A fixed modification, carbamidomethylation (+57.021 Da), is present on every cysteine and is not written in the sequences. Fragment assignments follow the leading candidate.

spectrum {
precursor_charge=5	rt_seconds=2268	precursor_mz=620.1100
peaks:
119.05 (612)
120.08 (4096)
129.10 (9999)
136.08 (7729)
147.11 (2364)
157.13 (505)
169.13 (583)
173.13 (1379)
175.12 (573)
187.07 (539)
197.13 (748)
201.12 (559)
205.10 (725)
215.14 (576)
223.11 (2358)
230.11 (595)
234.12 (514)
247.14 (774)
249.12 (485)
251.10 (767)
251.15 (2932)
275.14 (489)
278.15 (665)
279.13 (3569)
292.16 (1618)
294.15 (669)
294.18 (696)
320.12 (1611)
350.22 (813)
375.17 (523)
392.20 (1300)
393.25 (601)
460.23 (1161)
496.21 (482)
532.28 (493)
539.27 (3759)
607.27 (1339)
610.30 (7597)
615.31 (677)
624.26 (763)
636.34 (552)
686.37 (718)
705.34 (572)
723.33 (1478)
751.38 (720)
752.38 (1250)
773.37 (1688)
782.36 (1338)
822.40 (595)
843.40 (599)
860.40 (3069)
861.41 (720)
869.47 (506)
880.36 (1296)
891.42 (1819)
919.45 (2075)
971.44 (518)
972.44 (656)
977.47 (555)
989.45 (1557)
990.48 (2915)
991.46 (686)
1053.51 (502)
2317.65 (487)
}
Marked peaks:
imm F	120.08
y1-18	129.10
imm Y	136.08
y1	147.11
int(SL-28)	173.13
int(SL)	201.12
int(SY-28)	223.11
int(SY)	251.10
b2-17	275.14
y2	278.15
b2	292.16
y3-17	375.17
y3	392.20
y4	539.27
b5	607.27
y5	610.30
y6	773.37
y7	860.40
y8-18	971.44
y8-18 isotope	972.44
y8	989.45
Possible peptides:
1) YKAEDEKQRDKVSSKNSLESYAFNMK as its M+1 isotope: 0.90
PTMs: none
Chemical formula: C133H211N37O46S
Theoretical neutral mass: 3094.5030 Da
Matched intensity: 57%
Bonds covered: 10 of 25
Source protein: Heat shock cognate 71 kDa protein (HSPA8, P11142)
Position in protein: 525-550
Taxon: Homo sapiens
Measured neutral mass: 3095.514 Da (M+1 peak)

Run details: Sampled organism(s): Homo sapiens. Proteins were cut into peptides with trypsin. Fragmentation type: HCD.